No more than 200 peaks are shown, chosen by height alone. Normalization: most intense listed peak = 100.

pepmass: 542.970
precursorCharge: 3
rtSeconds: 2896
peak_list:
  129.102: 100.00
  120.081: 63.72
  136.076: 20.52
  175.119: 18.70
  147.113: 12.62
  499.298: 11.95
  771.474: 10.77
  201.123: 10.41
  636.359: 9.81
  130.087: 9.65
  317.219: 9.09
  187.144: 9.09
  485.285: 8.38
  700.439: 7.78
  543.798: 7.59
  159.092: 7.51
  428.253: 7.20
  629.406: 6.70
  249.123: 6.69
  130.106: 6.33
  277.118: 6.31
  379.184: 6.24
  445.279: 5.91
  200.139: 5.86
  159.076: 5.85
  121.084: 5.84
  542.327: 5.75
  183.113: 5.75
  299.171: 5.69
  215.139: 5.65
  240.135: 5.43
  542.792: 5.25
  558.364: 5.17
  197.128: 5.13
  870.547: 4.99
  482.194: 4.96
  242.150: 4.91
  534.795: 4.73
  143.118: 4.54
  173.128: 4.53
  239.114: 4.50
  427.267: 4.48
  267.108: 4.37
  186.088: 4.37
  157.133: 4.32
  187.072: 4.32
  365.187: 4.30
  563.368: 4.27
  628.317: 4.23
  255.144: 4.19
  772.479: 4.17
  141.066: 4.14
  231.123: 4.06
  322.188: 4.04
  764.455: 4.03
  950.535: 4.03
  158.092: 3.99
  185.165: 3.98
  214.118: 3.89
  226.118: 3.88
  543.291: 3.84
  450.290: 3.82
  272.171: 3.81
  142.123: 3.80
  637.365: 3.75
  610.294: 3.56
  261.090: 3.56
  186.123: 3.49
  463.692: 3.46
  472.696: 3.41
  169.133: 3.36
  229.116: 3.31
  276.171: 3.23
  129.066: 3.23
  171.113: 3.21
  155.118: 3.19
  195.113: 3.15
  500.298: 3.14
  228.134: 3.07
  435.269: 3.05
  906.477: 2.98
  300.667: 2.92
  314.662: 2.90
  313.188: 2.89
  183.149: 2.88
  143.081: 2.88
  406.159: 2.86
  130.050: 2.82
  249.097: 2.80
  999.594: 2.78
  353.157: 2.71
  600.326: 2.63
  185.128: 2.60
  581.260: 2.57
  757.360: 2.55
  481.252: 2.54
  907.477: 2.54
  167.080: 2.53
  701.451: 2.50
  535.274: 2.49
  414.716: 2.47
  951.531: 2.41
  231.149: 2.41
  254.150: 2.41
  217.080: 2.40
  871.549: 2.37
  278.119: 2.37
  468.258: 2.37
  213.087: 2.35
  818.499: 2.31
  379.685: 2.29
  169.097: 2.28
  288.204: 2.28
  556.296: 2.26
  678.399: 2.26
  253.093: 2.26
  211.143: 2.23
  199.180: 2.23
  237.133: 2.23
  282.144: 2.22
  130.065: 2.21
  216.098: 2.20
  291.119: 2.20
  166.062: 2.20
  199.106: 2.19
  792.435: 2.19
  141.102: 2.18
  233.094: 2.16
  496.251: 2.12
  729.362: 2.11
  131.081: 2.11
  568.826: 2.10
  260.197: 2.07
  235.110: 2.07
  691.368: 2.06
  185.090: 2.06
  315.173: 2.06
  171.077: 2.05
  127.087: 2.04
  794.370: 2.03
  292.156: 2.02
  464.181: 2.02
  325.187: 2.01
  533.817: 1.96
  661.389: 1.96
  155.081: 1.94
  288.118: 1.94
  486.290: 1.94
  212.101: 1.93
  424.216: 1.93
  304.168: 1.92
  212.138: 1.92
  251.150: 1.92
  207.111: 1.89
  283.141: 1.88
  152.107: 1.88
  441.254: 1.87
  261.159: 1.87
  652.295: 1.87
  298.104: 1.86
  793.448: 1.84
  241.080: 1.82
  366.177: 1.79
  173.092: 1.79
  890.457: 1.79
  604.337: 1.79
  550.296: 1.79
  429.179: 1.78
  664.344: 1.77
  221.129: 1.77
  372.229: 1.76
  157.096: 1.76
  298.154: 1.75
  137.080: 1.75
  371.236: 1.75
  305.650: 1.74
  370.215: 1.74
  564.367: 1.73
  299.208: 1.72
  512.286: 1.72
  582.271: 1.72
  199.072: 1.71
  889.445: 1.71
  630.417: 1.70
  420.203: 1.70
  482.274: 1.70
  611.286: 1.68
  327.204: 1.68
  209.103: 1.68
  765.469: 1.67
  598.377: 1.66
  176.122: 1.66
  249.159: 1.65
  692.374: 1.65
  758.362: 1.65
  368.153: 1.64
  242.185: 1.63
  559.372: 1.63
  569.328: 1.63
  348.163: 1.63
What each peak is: 129.102 y1-H2O | 120.081 immonium F | 147.113 y1 | 771.474 y8 | 130.087 y1-NH3 | 317.219 y3 | 700.439 y7 | 428.253 y4-NH3 | 629.406 y6 | 379.184 b6++ | 445.279 y4 | 121.084 immonium F isotope | 299.171 int(IQG) | 558.364 y5 | 870.547 y9 | 242.150 int(VAA) | 427.267 y9-NH3++ | 628.317 b5 | 772.479 y8 isotope | 214.118 int(AAA) | 276.171 b2 | 314.662 b5++ | 313.188 int(AIQ) | 999.594 y10 | 353.157 int(NTH) | 600.326 a5 | 757.360 b6 | 481.252 int(KNTH) | 535.274 b10++ | 871.549 y9 isotope | 379.685 b6++ isotope | 237.133 b4-H2O++ | 568.826 y11++ | 260.197 y2 | 366.177 int(HEV) | 299.208 y3-H2O | 420.203 b7-NH3++ | 611.286 b5-NH3 | 327.204 int(AAAI) | 758.362 b6 isotope | 242.185 y2-H2O | 559.372 y5 isotope | 569.328 y11++ isotope
Proposed sequence: FKNTHEVAAAIQGLK, probability 99%
PTMs: none
Monoisotopic mass: 1625.8889 Da
Backbone bonds with an ion: 12 of 14
Precursor neutral mass: 1625.888 Da
Peptide ends: one end was not made by the enzyme
Order not fixed by the main ion series: F1-K2, N3-T4

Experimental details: Proteins were proteolysed with trypsin. The instrument was Q Exactive, and the fragmentation method was HCD.